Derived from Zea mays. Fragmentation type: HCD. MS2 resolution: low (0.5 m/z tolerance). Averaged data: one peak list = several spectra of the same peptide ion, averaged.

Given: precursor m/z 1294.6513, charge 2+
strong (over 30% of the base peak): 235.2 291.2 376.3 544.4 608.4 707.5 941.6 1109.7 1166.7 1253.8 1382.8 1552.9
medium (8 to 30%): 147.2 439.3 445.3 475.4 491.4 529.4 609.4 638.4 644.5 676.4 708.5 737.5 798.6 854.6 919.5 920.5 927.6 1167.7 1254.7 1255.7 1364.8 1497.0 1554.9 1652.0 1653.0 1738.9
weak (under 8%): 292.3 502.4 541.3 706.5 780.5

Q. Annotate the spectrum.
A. 147.2: y1 | 291.2: y3 | 376.3: b3 | 475.4: b4 | 608.4: y6 | 609.4: y6 M+1 | 707.5: y7 | 708.5: y7 M+1 | 854.6: y8 | 919.5: b8-18 | 920.5: b8-18 M+1 | 941.6: y9 | 1109.7: y11 | 1166.7: y12 | 1167.7: y12 M+1 | 1253.8: y13 | 1254.7: y13 M+1 | 1364.8: y14-18 | 1382.8: y14 | 1552.9: y16 | 1652.0: y17 | 1653.0: y17 M+1 | 1738.9: y18

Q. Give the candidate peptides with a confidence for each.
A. IVYVEDMSVGLESGPASFVGLFSGK
Probability: 99%

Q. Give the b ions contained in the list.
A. b3 and b4.